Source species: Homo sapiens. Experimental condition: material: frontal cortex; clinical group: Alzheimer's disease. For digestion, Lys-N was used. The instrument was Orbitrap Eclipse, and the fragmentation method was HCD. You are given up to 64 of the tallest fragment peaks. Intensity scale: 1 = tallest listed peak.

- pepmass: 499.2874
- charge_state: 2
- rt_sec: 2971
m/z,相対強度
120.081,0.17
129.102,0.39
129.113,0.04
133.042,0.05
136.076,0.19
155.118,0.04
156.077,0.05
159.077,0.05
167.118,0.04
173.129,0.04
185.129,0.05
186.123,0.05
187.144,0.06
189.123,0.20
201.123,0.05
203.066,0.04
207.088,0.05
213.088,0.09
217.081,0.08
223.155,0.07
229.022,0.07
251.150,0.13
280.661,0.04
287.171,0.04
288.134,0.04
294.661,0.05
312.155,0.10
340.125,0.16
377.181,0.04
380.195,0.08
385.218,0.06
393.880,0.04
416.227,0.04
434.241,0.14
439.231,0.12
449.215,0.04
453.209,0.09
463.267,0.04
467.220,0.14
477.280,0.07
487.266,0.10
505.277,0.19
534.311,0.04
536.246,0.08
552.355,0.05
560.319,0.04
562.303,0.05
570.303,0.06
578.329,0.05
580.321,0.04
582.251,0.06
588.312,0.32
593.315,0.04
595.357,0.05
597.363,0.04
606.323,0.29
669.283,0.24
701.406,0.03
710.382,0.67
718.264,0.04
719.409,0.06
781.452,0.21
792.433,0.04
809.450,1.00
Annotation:
y2 +VA 189.123
b2 +KG 186.123
b4 +QA 385.218
b6 +LP 595.357
b7 +D 710.382
b8 +V 809.450
b6-17 578.329
a8 781.452
int. PDV 312.155
Suggested sequence: KGQALPDVVA
Probability: 98%
Modified residues: none | Chemical formula: C44H76N12O14 | Calculated monoisotopic mass: 996.5604 Da | Error: -0.1 ppm | Explained intensity: 34% | Bond coverage: 5 of 9 | Source protein: Cytosolic 10-formyltetrahydrofolate dehydrogenase (ALDH1L1, O75891) | Organism: Homo sapiens | Precursor neutral mass: 996.560 Da | Stretches of unproven order: K1-G2, Q3-A4, L5-P6, V9-A10